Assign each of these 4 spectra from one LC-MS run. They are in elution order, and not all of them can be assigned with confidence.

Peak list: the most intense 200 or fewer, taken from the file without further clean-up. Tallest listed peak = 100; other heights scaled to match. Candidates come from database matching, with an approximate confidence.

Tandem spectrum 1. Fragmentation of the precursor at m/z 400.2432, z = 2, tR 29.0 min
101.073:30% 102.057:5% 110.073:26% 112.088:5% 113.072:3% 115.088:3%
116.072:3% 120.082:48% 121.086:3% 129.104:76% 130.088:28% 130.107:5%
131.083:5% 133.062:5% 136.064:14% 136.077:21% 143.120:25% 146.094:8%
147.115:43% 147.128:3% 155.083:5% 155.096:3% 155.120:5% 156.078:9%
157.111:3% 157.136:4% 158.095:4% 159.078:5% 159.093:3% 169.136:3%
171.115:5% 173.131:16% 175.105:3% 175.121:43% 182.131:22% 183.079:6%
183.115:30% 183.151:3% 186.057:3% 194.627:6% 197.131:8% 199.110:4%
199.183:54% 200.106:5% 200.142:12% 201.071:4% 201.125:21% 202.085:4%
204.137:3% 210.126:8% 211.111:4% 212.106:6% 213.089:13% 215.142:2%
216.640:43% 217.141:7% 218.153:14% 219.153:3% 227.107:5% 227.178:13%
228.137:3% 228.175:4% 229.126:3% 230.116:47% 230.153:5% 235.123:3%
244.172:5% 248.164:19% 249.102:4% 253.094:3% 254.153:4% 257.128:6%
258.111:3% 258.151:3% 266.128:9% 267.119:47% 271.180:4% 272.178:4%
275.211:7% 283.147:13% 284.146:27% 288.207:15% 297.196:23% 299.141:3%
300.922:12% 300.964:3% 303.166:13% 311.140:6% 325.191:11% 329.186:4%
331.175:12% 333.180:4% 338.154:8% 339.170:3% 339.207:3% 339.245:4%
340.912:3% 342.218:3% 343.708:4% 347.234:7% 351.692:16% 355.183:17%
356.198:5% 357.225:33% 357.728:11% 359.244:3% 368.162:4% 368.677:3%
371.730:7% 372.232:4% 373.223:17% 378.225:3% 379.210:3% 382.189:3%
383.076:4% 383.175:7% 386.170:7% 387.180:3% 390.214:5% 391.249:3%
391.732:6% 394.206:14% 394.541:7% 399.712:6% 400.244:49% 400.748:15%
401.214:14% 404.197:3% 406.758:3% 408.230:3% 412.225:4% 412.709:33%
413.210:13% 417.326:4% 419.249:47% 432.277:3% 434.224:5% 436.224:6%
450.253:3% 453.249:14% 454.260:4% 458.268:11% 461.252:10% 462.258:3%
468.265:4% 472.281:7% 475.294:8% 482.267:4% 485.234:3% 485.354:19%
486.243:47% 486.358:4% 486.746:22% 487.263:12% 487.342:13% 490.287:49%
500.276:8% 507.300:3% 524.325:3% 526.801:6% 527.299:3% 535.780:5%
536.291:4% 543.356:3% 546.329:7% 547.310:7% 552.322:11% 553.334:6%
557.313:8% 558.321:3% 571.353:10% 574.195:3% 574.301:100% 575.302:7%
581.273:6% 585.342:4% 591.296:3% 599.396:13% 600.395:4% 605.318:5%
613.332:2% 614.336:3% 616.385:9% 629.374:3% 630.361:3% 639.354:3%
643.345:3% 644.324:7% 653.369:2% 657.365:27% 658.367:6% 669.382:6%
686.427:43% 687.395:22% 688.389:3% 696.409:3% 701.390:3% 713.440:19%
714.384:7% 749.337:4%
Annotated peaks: [(147.12, "y1 +K"), (248.16, "y2 +T"), (347.23, "y3 +V"), (475.29, "y4 +Q"), (546.33, "y5 +A"), (629.37, "y6 +T(-h2o)"), (371.73, "y7^2 +I"), (171.12, "b2 +GI"), (254.15, "b3 +T(-h2o)"), (325.19, "b4 +A"), (453.25, "b5 +Q"), (552.32, "b6 +V"), (653.37, "b7 +T"), (129.10, "y1-H2O"), (130.09, "y1-NH3"), (230.15, "y2-H2O"), (458.27, "y4-NH3"), (436.22, "b5-NH3"), (143.12, "a2"), (297.20, "a4"), (524.33, "a6"), (391.73, "parent-NH3^2"), (400.24, "parent^2"), (101.07, "imm. Q"), (130.11, "y1-H2O M+1"), (372.23, "y7^2 M+1"), (400.75, "parent^2 M+1")]
Leading candidate: GIT(-h2o)AQVTK
Posterior probability: 0.40

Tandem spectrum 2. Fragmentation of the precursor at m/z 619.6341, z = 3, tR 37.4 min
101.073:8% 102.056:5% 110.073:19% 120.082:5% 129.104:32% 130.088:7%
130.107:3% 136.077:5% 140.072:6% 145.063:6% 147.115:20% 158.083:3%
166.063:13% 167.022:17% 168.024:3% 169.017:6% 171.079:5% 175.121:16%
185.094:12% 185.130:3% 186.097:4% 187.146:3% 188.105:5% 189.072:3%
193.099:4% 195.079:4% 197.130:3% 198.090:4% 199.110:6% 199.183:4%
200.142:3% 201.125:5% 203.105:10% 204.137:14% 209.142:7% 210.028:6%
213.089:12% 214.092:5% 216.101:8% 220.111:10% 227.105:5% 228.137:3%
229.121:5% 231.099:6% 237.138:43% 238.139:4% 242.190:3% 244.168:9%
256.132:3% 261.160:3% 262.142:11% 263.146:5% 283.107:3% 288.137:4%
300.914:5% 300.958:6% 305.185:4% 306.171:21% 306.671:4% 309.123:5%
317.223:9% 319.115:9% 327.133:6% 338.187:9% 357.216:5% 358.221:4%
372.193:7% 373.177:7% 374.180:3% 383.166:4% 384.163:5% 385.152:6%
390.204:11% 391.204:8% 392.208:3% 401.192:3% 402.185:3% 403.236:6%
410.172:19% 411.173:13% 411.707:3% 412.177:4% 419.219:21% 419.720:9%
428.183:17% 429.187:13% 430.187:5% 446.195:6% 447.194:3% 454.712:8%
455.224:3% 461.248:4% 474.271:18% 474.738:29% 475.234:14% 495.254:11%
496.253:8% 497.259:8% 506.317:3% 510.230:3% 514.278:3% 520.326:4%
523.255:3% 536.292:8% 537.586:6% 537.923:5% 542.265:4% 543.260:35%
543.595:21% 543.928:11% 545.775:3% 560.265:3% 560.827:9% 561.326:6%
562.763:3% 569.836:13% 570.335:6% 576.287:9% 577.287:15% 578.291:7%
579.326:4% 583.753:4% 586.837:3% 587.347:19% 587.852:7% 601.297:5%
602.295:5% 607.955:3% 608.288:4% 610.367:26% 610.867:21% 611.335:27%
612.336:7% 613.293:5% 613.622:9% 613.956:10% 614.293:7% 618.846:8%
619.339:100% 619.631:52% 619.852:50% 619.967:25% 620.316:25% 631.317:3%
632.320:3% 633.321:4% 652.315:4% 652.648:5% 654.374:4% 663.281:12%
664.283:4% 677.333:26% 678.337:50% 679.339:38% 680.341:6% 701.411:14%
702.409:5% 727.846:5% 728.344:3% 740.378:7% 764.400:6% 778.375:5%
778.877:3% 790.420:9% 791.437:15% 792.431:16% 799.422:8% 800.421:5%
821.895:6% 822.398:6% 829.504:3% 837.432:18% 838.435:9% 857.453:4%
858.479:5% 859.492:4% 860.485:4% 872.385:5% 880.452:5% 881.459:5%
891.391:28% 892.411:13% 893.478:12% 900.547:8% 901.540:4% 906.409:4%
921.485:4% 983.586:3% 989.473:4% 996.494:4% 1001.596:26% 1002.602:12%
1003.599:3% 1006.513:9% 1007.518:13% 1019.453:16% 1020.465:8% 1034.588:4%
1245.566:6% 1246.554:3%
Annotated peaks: [(175.12, "y1 +R"), (403.24, "y3 +VE"), (474.27, "y4 +A"), (611.34, "y5 +H"), (306.17, "y5^2"), (740.38, "y6 +E"), (837.43, "y7 +P"), (419.22, "y7^2"), (543.26, "y13^3"), (229.12, "b2 +LD"), (891.39, "b7"), (1019.45, "b8 +Q"), (510.23, "b8^2"), (1245.57, "b10 +PE"), (474.74, "y8-NH3^2"), (201.13, "a2"), (613.29, "parent-H2O^3"), (613.62, "parent-NH3^3"), (101.07, "imm. Q"), (102.06, "imm. E"), (110.07, "imm. H"), (120.08, "imm. F"), (306.67, "y5^2 M+1"), (419.72, "y7^2 M+1"), (543.60, "y13^3 M+1"), (543.93, "y13^3 M+2"), (612.34, "y5 M+1"), (613.96, "parent-NH3^3 M+1"), (614.29, "parent-NH3^3 M+2"), (838.44, "y7 M+1"), (1020.47, "b8 M+1")]
Leading candidate: LDERDFDQPEHAVER isolated at M+1
Posterior probability: 0.99
Chemical formula: C78H118N24O29

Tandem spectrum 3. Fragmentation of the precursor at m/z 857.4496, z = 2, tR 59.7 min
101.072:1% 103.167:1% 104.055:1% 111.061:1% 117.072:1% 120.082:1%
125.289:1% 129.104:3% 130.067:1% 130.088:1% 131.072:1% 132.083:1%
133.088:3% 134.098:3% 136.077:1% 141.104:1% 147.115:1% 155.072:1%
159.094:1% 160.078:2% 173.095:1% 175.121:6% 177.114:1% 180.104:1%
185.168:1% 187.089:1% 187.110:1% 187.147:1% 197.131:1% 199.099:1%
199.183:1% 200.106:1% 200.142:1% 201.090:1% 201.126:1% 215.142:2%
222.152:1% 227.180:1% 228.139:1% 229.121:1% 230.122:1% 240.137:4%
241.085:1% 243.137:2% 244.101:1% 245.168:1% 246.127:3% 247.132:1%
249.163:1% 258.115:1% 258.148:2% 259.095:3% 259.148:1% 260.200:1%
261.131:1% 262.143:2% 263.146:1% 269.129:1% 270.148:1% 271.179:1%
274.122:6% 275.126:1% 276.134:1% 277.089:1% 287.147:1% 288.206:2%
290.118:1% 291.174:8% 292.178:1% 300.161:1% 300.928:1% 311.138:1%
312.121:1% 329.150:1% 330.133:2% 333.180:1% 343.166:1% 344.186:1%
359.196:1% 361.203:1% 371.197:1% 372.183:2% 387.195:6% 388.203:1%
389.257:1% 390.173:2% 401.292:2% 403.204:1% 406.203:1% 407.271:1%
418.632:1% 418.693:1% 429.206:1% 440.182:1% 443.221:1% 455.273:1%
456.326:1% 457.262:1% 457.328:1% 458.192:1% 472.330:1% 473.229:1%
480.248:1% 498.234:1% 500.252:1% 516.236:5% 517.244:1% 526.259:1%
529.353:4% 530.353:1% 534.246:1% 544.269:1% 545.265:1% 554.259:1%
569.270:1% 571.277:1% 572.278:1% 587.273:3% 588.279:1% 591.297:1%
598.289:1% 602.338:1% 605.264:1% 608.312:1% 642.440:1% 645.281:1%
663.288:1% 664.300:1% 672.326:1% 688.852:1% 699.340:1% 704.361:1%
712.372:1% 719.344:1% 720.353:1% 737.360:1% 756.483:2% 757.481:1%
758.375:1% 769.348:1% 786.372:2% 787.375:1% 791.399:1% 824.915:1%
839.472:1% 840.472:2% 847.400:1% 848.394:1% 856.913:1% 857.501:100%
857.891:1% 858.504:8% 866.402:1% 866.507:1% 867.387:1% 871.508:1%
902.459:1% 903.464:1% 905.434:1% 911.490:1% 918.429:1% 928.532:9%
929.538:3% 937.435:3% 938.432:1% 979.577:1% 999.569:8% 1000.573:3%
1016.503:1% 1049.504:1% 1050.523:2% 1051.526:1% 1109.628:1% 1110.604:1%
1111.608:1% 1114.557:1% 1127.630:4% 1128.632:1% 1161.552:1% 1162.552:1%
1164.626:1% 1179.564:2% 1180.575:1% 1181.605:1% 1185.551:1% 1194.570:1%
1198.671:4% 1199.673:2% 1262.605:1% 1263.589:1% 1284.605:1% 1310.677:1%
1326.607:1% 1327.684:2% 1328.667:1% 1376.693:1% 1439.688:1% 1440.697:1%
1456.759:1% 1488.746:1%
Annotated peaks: [(175.12, "y1 +R"), (288.21, "y2 +L"), (401.29, "y3 +L"), (472.33, "y4 +A"), (529.35, "y5 +G"), (642.44, "y6 +I"), (756.48, "y7 +N"), (871.51, "y8 +D"), (928.53, "y9 +G"), (999.57, "y10 +A"), (1127.63, "y11 +Q"), (1198.67, "y12 +A"), (1456.76, "y14 +EE"), (258.15, "b2 +(carb)-TL"), (387.20, "b3 +E"), (516.24, "b4 +E"), (587.27, "b5 +A"), (786.37, "b7 +QA"), (1185.55, "b11"), (271.18, "y2-NH3"), (1109.63, "y11-H2O"), (1110.60, "y11-NH3"), (1310.68, "y13-NH3"), (240.14, "b2-H2O"), (769.35, "b7-NH3"), (359.20, "a3"), (758.38, "a7"), (173.10, "internal EA-CO"), (199.18, "internal LL-CO"), (200.11, "internal AQ"), (200.14, "internal NI-CO"), (201.09, "internal EA"), (215.14, "internal LE-CO"), (227.18, "internal LL"), (228.14, "internal NI"), (241.09, "internal EE-H2O"), (243.14, "internal LE"), (259.10, "internal EE"), (311.14, "internal EAQ-H2O"), (312.12, "internal EEA-H2O"), (329.15, "internal EAQ"), (330.13, "internal EEA"), (343.17, "internal DNI"), (372.18, "internal LEE"), (443.22, "internal LEEA"), (458.19, "internal EEAQ"), (101.07, "imm. Q"), (517.24, "b4 M+1"), (530.35, "y5 M+1"), (588.28, "b5 M+1"), (757.48, "y7 M+1"), (787.38, "b7 M+1"), (929.54, "y9 M+1"), (1000.57, "y10 M+1"), (1111.61, "y11-NH3 M+1"), (1128.63, "y11 M+1"), (1199.67, "y12 M+1")]
Leading candidate: (carb)-TLEEAQAGDNIGALLR
Posterior probability: 0.90
Chemical formula: C71H120N22O27

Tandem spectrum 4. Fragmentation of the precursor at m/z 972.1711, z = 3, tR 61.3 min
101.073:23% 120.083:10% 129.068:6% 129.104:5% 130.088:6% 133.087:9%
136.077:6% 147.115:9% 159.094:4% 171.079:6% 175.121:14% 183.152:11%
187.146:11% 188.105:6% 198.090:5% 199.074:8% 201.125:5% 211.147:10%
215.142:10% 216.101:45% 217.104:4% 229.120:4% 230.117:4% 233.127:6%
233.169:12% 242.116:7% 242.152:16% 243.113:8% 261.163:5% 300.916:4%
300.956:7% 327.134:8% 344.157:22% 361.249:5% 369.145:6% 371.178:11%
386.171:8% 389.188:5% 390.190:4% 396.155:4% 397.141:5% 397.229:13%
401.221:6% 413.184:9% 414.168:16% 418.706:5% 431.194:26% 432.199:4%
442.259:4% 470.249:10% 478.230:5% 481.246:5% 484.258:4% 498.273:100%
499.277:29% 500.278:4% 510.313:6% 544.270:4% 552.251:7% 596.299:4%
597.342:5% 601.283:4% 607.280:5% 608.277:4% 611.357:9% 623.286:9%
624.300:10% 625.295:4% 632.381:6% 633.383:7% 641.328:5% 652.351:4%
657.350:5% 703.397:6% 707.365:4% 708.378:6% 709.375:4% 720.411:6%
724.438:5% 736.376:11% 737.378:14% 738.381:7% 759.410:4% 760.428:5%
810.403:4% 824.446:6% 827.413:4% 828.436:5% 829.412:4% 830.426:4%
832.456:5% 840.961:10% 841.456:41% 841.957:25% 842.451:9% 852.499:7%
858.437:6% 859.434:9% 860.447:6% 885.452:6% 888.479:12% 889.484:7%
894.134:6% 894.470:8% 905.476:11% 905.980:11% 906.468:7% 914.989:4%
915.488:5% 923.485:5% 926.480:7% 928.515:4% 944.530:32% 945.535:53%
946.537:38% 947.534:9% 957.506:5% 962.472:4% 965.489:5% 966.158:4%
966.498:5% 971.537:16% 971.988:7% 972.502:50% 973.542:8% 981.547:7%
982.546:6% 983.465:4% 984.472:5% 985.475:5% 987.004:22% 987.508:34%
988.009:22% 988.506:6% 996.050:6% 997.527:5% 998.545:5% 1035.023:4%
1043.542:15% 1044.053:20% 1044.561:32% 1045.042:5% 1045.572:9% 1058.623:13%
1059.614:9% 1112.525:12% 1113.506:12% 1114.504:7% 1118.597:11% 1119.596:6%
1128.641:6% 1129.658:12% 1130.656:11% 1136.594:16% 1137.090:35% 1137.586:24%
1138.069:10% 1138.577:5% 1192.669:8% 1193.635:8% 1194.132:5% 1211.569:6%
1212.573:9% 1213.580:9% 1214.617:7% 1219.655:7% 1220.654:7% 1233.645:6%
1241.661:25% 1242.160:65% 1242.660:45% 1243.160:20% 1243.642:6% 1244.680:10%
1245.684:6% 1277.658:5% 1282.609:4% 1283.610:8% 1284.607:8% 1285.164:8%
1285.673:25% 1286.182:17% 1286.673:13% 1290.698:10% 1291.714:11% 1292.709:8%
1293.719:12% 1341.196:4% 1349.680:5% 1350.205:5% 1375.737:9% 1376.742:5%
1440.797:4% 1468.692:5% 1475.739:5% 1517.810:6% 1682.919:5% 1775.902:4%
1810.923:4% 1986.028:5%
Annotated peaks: [(175.12, "y1 +R"), (401.22, "y3 +PE"), (498.27, "y4 +P"), (611.36, "y5 +L"), (724.44, "y6 +L"), (852.50, "y7 +Q"), (981.55, "y8 +E"), (1118.60, "y9 +H"), (1219.66, "y10 +T"), (1290.70, "y11 +A"), (1517.81, "y13 +NI"), (759.41, "y13^2"), (905.48, "y15^2 +YE"), (987.00, "y16^2 +Y"), (1043.54, "y17^2 +I"), (1136.59, "y18^2 +W"), (1241.66, "y20^2 +PI"), (1285.16, "y21^2 +S"), (216.10, "b2 +TN"), (344.16, "b3 +Q"), (431.19, "b4 +S"), (641.33, "b6 +PI"), (827.41, "b7 +W"), (481.25, "y4-NH3"), (1035.02, "y17-NH3^2"), (198.09, "b2-H2O"), (199.07, "b2-NH3"), (327.13, "b3-NH3"), (413.18, "b4-H2O"), (414.17, "b4-NH3"), (624.30, "b6-NH3"), (810.40, "b7-NH3"), (923.49, "b8-NH3"), (188.11, "a2"), (965.49, "parent-H2O^3"), (397.23, "internal PIW"), (484.26, "internal SPIW"), (510.31, "internal PIWI"), (101.07, "imm. Q"), (136.08, "imm. Y"), (159.09, "imm. W"), (217.10, "b2 M+1"), (432.20, "b4 M+1"), (499.28, "y4 M+1"), (500.28, "y4 M+2"), (905.98, "y15^2 M+1"), (982.55, "y8 M+1"), (987.51, "y16^2 M+1"), (988.01, "y16^2 M+2"), (988.51, "y16^2 M+3"), (1119.60, "y9 M+1"), (1137.09, "y18^2 M+1"), (1137.59, "y18^2 M+2"), (1220.65, "y10 M+1"), (1242.16, "y20^2 M+1"), (1242.66, "y20^2 M+2"), (1243.16, "y20^2 M+3"), (1285.67, "y21^2 M+1"), (1286.18, "y21^2 M+2"), (1286.67, "y21^2 M+3")]
Leading candidate: TNQSPIWIYYENIATHEQLLPPER isolated at M+2
Posterior probability: 0.99
Chemical formula: C133H198N34O40

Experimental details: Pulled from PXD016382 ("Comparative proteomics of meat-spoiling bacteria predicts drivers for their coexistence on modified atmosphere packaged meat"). The sample: material: bacterial cells; medium: meat simulation medium; time: exponential growth phase. The digest was prepared with trypsin. Instrument: Q Exactive HF-X, HCD.